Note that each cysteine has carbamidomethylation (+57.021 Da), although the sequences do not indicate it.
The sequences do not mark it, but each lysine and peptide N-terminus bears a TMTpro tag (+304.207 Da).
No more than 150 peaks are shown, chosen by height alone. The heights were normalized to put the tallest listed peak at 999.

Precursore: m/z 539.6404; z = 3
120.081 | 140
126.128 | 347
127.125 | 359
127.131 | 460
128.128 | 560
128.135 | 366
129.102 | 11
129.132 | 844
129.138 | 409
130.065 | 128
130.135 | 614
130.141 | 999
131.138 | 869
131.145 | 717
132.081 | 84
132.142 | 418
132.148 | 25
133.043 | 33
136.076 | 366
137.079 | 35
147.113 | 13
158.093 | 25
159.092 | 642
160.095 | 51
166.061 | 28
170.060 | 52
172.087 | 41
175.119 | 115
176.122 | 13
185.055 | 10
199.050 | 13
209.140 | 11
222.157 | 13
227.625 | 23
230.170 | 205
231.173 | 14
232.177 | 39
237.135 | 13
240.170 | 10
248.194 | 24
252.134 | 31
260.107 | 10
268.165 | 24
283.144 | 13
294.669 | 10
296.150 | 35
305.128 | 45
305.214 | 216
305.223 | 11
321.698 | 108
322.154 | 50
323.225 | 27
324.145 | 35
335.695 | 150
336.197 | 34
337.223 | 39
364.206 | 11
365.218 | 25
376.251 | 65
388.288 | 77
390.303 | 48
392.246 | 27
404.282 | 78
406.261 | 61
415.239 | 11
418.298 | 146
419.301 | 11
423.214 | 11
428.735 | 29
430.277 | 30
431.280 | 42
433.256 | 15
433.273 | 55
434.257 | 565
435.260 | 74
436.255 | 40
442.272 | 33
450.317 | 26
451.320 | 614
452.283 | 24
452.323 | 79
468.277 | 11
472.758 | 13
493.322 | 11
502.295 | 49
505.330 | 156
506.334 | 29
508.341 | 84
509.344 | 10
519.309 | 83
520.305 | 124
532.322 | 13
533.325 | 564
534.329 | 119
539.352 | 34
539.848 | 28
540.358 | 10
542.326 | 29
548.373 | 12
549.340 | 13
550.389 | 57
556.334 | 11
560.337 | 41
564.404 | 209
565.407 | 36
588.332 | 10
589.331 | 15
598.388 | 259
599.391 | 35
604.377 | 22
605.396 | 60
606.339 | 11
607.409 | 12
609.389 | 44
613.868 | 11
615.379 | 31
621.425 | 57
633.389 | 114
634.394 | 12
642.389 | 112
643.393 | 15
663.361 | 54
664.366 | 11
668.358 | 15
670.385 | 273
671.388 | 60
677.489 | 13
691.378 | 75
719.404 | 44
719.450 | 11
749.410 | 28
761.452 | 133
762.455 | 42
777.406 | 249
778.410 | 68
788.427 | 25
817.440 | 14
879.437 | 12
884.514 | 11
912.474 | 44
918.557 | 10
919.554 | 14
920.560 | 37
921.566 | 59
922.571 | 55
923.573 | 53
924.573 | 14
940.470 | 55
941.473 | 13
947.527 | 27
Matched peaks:
m/z 451.320: y1 +K
m/z 598.388: y2 +F
m/z 761.452: y3 +Y
m/z 947.527: y4 +W
m/z 434.257: b1 +E
m/z 533.325: b2 +V
m/z 670.385: b3 +H
m/z 335.695: b3^2
m/z 428.735: b4^2 +W
m/z 406.261: a1
m/z 505.330: a2
m/z 642.389: a3
m/z 209.140: VH-28 internal
m/z 237.135: VH internal
m/z 296.150: HW-28 internal
m/z 324.145: HW internal
m/z 423.214: VHW internal
m/z 120.081: Imm-F
m/z 136.076: Imm-Y
m/z 159.092: Imm-W
m/z 305.214: tag ion
m/z 126.128: reporter ion
m/z 127.125: reporter ion
m/z 127.131: reporter ion
m/z 128.128: reporter ion
m/z 128.135: reporter ion
m/z 129.132: reporter ion
m/z 129.138: reporter ion
m/z 130.135: reporter ion
m/z 130.141: reporter ion
m/z 131.138: reporter ion
m/z 131.145: reporter ion
m/z 132.142: reporter ion
m/z 132.148: reporter ion
m/z 137.079: Imm-Y iso1
m/z 160.095: Imm-W iso1
m/z 336.197: b3^2 iso1
m/z 435.260: b1 iso1
m/z 452.323: y1 iso1
m/z 506.334: a2 iso1
m/z 534.329: b2 iso1
m/z 599.391: y2 iso1
m/z 643.393: a3 iso1
m/z 671.388: b3 iso1
m/z 762.455: y3 iso1
Hits: {"EVHWYFK": "99%"}
Mods: only the fixed ones
Precursor error: -0.9 ppm
Share of listed intensity explained: 74%
Cleavages seen: 6 of 6
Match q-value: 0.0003
From protein: Titin (Ttn, A2ASS6)
Taxon: Mus musculus
Observed mass: 1615.899 Da

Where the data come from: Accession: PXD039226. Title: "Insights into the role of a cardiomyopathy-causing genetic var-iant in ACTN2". Organism: Mus musculus. Recorded for this sample: strain: C57BL/6J; material: embryonic heart ventricle; time: embryonic day 15.5; multiplexed genotypes: wild type and homozygous Actn2 p.Met228Thr (6 each). Peptides were generated by digestion with trypsin. Instrument: Q Exactive HF.